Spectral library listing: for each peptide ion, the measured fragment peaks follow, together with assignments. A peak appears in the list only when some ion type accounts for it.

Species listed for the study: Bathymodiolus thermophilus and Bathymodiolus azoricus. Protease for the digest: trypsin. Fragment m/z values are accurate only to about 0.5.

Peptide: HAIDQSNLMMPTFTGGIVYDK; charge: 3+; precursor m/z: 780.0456
[425.3,19] y3
[440.3,23] b8(2+)
[505.7,17] b9(2+)
[524.3,19] y4
[571.4,32] b10(2+)
[599.5,82] y11(2+)
[665.0,34] y12(2+)
[751.5,33] y7
[766.4,16] b7
[794.6,21] b14(2+)
[822.9,17] b15(2+)
[852.5,31] y8
[879.4,28] b8
[880.4,15] b8+i
[908.2,67] b17(2+)
[957.6,100] b18(2+)
[999.6,19] y9
[1010.4,72] b9
[1011.5,21] b9+i
[1039.3,36] b19(2+)
[1141.5,58] b10
[1142.5,34] b10+i
[1197.6,89] y11
[1198.6,43] y11+i
[1328.7,21] y12
Match probability: 99%

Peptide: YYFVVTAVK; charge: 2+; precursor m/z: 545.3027
[299.2,53] a2 or y3-H2O
[327.2,31] b2
[418.3,6] y4
[474.2,15] b3
[475.3,3] b3+i
[517.3,19] y5
[518.4,3] y5+i
[573.3,7] b4
[574.3,3] b4+i
[616.5,19] y6
[617.5,5] y6+i
[672.5,3] b5
[763.5,100] y7
[764.5,33] y7+i
[926.5,4] y8
[927.5,1] y8+i
[943.6,3] b8
[944.6,1] b8+i
Match probability: 99%

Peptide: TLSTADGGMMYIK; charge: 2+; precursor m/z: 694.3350
[215.2,14] b2
[385.3,35] b4-H2O
[423.3,15] y3
[456.3,18] b5-H2O
[474.2,17] b5
[554.4,19] y4
[578.4,36] y11-H2O(2+)
[587.5,32] y11(2+)
[589.4,31] b6
[742.3,15] y6
[799.4,58] y7
[800.6,22] y7+i
[914.4,94] y8
[915.5,22] y8+i
[985.5,32] y9
[986.4,21] y9+i
[1086.5,30] y10
[1173.5,100] y11
[1174.5,65] y11+i
[1223.5,16] b12-H2O
[1241.6,27] b12
[1242.6,13] b12+i
Match probability: 99%